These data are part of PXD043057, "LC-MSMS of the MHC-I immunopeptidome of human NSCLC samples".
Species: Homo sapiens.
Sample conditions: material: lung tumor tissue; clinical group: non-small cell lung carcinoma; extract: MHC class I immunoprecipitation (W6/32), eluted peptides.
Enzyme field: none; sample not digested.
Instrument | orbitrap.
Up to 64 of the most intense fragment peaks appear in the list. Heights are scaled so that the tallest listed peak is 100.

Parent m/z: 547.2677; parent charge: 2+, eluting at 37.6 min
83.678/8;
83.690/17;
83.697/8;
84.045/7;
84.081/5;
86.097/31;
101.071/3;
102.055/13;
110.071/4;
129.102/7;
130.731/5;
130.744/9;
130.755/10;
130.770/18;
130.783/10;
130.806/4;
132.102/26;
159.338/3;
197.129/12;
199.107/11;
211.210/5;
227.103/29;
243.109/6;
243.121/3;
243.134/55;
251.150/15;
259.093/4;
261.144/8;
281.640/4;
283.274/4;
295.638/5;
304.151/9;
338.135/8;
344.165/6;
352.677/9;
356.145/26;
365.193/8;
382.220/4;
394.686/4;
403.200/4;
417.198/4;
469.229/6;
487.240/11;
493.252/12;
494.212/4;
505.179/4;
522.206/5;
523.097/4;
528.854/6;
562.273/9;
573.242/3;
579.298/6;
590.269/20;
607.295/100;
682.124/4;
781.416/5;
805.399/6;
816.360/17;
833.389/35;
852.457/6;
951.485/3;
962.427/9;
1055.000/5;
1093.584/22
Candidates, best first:
1. IHNQNPEEL: 0.99
Theoretical neutral mass: 1092.5200 Da
Matched intensity: 70%
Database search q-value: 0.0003
Protein match: Bridging integrator 2 (BIN2, Q9UBW5)
Protein positions: 487-495
Species: Homo sapiens
Measured neutral mass: 1092.521 Da
Peaks accounted for: y1 132.102; y2 261.144; y4 487.240; b2 251.150; b3 365.193; b4 493.252; b5 607.295; b5²⁺ 304.151; b6²⁺ 352.677; b7 833.389; b7²⁺ 417.198; b8 962.427; y2-H2O 243.134; y4-H2O 469.229; b5-NH3 590.269; b5-NH3²⁺ 295.638; b6-NH3²⁺ 344.165; b7-NH3 816.360; a5 579.298; a7 805.399; PE-CO internal 199.107; PE internal 227.103; NQ internal 243.109; EE internal 259.093; PEE-H2O internal 338.135; PEE internal 356.145; HNQN internal 494.212; immonium E-H2O 84.045; immonium L/I 86.097; immonium Q 101.071; immonium E 102.055; immonium H 110.071